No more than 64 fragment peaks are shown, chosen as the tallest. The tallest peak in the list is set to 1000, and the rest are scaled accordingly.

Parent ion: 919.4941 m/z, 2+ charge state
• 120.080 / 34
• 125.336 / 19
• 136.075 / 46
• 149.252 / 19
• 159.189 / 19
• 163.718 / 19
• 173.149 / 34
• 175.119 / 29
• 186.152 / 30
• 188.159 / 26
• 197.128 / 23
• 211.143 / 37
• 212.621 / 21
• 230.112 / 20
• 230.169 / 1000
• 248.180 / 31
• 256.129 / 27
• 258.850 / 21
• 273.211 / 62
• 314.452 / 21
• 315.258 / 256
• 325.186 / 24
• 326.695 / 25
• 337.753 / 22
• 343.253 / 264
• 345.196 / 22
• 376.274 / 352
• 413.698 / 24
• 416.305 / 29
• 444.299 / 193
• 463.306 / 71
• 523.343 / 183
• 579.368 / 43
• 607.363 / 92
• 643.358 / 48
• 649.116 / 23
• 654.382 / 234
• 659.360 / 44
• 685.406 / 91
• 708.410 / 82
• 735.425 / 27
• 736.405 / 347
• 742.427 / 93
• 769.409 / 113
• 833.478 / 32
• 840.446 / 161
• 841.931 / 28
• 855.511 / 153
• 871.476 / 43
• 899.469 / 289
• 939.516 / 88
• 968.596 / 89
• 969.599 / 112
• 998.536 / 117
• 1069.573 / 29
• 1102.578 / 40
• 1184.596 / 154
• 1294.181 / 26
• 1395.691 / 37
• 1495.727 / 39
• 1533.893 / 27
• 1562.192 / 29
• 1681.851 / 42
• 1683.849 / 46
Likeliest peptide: (tmt)-LTYEYVADMFK(tmt)
Estimated probability: 99%
Modifications: a TMT 6/10/11-plex tag on the N-terminus and a TMT 6/10/11-plex tag on K11; Mass error: -0.1 ppm; Explained intensity: 73%; Bond coverage: 10 of 10; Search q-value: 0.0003; Species: Drosophila melanogaster; Residues the ladder does not order: none
Identified fragments: 120.08 -> F immonium | 136.08 -> Y immonium | 230.17 -> intact tag | 315.26 -> a1 | 343.25 -> b1 | 376.27 -> y1 | 416.31 -> a2 | 444.30 -> b2 | 523.34 -> y2 | 579.37 -> a3 | 607.36 -> b3 | 654.38 -> y3 | 708.41 -> a4 | 736.41 -> b4 | 769.41 -> y4 | 840.45 -> y5 | 871.48 -> a5 | 899.47 -> b5 | 939.52 -> y6 | 998.54 -> b6 | 1069.57 -> b7 | 1102.58 -> y7 | 1184.60 -> b8 | 1495.73 -> y10

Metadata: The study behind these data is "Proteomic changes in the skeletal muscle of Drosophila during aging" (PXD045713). The sample material stems from Drosophila melanogaster. Sample details: run type: fraction series; strain: w1118; material: thorax (skeletal muscle), male; mixed conditions: age 1 week and 8 weeks; fraction: 4. Protease: trypsin. Run on Orbitrap Fusion, fragmented with HCD.